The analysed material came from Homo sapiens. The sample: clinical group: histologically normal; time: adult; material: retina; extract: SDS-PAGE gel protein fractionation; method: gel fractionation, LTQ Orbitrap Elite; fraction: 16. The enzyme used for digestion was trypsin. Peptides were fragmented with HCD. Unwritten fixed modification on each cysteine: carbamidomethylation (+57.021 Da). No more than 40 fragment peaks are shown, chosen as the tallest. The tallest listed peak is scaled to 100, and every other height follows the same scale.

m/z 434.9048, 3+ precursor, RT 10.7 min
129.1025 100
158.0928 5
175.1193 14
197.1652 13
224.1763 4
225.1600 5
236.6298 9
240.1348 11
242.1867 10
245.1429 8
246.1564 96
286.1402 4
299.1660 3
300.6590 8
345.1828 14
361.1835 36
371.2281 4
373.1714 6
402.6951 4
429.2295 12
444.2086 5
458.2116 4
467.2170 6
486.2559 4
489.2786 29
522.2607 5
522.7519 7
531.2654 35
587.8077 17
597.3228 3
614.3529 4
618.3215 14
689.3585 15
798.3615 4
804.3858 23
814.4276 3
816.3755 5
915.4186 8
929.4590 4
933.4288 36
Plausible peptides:
  KLKEDAEKDAR - 99%
Molecular formula: C54H95N17O20
Precursor mass error: -1.0 ppm
Backbone bonds with an ion: 10 of 10
Protein: Guanine nucleotide-binding protein G(t) subunit alpha-1 (GNAT1, P11488)
Location: 18-28
Observed mass: 1301.693 Da
Order not fixed by the main ion series: none
Assigned peaks:
- y1-NH3+, 158.0928
- y1+, 175.1193
- b2-H2O+, 224.1763
- b2-NH3+, 225.1600
- y4-NH3++, 236.6298
- b2+, 242.1867
- y4++, 245.1429
- y2+, 246.1564
- b5-NH3++, 299.1660
- y5-H2O++, 300.6590
- y6++, 345.1828
- y3+, 361.1835
- internal LKE, 371.2281
- internal KED, 373.1714
- y7++, 402.6951
- precursor-NH3+++, 429.2295
- internal KEDA, 444.2086
- y8-H2O++, 458.2116
- y8++, 467.2170
- internal LKED, 486.2559
- y4+, 489.2786
- y9-H2O++, 522.2607
- y9-NH3++, 522.7519
- y9++, 531.2654
- y10++, 587.8077
- b5-NH3+, 597.3228
- b5+, 614.3529
- y5+, 618.3215
- y6+, 689.3585
- y7+, 804.3858
- b7+, 814.4276
- y8-H2O+, 915.4186
- y8+, 933.4288